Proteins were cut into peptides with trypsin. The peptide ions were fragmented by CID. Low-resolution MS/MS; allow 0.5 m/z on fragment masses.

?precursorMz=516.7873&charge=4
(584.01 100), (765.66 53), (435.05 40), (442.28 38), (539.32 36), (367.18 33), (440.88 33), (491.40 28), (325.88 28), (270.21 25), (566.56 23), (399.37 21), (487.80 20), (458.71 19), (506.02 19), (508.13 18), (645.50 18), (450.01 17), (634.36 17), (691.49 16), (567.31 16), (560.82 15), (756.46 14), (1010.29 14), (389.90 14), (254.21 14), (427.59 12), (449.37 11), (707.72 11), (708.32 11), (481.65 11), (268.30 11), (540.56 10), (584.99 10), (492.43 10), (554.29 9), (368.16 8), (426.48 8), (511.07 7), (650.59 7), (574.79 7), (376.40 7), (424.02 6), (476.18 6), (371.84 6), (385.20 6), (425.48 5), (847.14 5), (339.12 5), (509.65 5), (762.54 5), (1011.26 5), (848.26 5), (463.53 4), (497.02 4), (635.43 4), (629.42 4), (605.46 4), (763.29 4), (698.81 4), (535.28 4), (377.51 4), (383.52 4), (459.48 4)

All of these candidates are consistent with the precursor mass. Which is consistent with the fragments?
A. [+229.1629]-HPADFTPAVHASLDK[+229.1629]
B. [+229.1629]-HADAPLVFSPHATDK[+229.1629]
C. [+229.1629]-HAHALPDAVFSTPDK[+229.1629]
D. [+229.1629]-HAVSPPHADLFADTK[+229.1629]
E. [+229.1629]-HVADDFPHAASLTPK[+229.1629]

Candidate A. Matching b and y ions: 21 for A, 10 for B, 7 for C, 5 for D and 11 for E.

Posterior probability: 99%
Peak annotations:
- 584.01: y9++
- 765.66: y12++
- 435.05: b10+++
- 367.18: b1+
- 491.40: y2+
- 325.88: b4++
- 399.37: b5++
- 487.80: b12+++
- 450.01: b6++
- 634.36: y10++
- 691.49: y4+
- 389.90: y9+++
- 708.32: y11++
- 268.30: b3++
- 492.43: y2+ isotope
- 368.16: b1+ isotope
- 650.59: b4+
- 376.40: y1+
- 762.54: y5+